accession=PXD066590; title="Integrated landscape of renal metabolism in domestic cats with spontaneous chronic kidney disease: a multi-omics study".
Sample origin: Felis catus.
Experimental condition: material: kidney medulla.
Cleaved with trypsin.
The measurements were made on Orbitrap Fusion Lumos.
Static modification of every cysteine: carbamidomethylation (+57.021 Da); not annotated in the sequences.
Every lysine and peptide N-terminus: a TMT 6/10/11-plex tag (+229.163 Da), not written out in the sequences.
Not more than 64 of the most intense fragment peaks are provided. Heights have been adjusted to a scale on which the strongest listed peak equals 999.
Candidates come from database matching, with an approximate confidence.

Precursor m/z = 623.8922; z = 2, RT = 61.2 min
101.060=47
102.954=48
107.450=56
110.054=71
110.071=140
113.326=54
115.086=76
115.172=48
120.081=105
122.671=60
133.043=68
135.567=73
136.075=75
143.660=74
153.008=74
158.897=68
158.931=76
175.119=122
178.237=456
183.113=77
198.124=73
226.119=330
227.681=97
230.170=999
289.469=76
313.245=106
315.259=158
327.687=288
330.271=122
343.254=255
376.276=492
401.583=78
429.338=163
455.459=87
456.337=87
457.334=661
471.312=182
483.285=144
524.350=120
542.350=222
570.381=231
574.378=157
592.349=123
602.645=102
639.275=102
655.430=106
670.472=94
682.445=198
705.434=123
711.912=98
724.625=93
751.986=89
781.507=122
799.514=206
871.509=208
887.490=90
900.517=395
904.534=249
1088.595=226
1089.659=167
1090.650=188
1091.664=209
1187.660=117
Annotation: 376.276 -> y(1) +K; 592.349 -> y(3) +TD; 705.434 -> y(4) +I; 904.534 -> y(6) +QA; 343.254 -> b(1) +L; 471.312 -> b(2) +Q; 542.350 -> b(3) +A; 655.430 -> b(4) +I; 871.509 -> b(6) +TD; 315.259 -> a(1); 230.170 -> intact tag
Match: LQAITDK
Certainty: probable
Other candidates: none close
Modifications: only the fixed ones
Molecular formula: C50[13C]8H101N11[15N]2O16
Theoretical neutral mass: 1245.7698 Da
Share of listed intensity explained: 30%
Cleavages seen: 5 of 6
Order taken from the database: T5-D6